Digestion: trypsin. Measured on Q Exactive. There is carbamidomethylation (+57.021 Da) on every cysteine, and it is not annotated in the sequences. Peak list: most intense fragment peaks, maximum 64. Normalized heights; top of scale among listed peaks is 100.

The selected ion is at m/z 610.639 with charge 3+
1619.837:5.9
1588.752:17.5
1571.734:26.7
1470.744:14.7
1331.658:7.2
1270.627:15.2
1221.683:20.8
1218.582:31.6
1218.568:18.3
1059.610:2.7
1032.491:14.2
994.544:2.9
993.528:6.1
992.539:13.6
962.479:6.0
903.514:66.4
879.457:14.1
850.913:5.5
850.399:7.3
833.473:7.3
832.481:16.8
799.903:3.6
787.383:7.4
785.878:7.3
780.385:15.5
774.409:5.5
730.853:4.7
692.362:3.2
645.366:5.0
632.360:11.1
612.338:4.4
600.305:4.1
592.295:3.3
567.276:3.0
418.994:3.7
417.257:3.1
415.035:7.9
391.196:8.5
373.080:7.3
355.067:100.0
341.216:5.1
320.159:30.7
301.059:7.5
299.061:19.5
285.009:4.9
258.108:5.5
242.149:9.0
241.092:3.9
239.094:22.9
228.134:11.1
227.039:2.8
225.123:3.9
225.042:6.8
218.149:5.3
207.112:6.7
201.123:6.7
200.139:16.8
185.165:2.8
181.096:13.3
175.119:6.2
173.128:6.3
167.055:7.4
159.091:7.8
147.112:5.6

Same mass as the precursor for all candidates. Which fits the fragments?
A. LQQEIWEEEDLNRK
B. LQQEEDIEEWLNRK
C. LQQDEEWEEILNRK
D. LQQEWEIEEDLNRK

(A)
In terms of matched b and y ions, the counts are 11 for A, 6 for B, 5 for C and 8 for D.

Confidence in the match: 0.99
Ions assigned: {"147.11": "y1", "159.09": "imm. W", "225.12": "b2-NH3", "242.15": "b2", "417.26": "y3", "612.34": "b5", "645.37": "y5", "730.85": "y11++", "774.41": "y6", "785.88": "y12-H2O++", "850.40": "y13-NH3++", "1032.49": "y8", "1218.57": "y9", "1331.66": "y10", "1571.73": "y12-NH3", "1588.75": "y12"}